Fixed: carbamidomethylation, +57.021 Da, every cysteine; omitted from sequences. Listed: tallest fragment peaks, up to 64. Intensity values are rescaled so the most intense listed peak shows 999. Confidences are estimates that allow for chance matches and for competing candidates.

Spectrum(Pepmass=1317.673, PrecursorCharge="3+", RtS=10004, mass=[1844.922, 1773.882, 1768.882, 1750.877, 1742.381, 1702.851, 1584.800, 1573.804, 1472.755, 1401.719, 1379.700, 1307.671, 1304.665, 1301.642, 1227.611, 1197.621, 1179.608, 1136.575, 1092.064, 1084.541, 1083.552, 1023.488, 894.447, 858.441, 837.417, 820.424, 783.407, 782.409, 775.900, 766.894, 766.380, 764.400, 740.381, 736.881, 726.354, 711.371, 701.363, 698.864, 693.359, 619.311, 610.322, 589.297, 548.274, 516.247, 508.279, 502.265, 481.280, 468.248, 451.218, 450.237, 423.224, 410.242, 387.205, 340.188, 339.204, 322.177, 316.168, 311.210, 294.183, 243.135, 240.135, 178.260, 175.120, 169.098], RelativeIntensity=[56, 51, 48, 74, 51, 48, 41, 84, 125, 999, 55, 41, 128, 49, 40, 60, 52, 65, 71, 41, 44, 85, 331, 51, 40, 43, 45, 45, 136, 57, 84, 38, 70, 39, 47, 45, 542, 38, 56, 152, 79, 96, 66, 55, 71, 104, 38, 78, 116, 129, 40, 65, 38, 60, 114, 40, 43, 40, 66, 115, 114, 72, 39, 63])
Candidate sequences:
* QPLEPAFAETLQATAAEPAAVAAETAPPALEPAHSPTER, confident
Modifications: none; Chemical formula: C174H272N46O59; Calculated monoisotopic mass: 3949.9698 Da; Intensity explained: 85%; Bonds covered: 21 of 38; Protein: Hypothetical conserved protein (RHE_CH01810, Q2K983); Protein positions: 169-207; Protein's organism: Rhizobium etli; Order not fixed by the main ion series: Q1-L3, P5-F7, A8-T10, Q12-T14, A15-E17, P18-V21, P28-A29, P32-A33, P36-E38
Peak identities:
mz,ion
175.12,y1
502.27,y4
589.30,y5
726.35,y6
894.45,y8
1023.49,y9
1136.58,y10
1304.67,y12
1401.72,y13
701.36,y13++
1472.76,y14
736.88,y14++
1573.80,y15
1702.85,y16
1773.88,y17
1844.92,y18
1092.06,y22++
1227.61,y25++
1584.80,y32++
1742.38,y35++
339.20,b3
468.25,b4
783.41,b7
1084.54,b10
1197.62,b11
1768.88,b17
387.21,y3-H2O
1083.55,y22-NH3++
322.18,b3-NH3
450.24,b4-H2O
451.22,b4-NH3
548.27,b5-NH3
619.31,b6-NH3
766.38,b7-NH3
837.42,b8-NH3
1179.61,b11-H2O
1307.67,b12-H2O
1379.70,b13-NH3
1750.88,b17-H2O
311.21,a3
169.10,PA internal
240.14,PAA internal
243.14,LE internal
316.17,PAF internal
340.19,PLE internal
410.24,PAAVA internal
481.28,PAAVAA internal
508.28,PLEPA internal
516.25,PAFAE internal

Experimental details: Organism of origin: Rhizobium etli CFN 42. Conditions of this sample: strain: CFN42; material: bacteroids from root nodules; setting: symbiosis with Phaseolus vulgaris; time: 18 days post-inoculation. The protein sample was treated with trypsin for digestion. The measurements used LTQ as the mass spectrometer and HCD for fragmentation.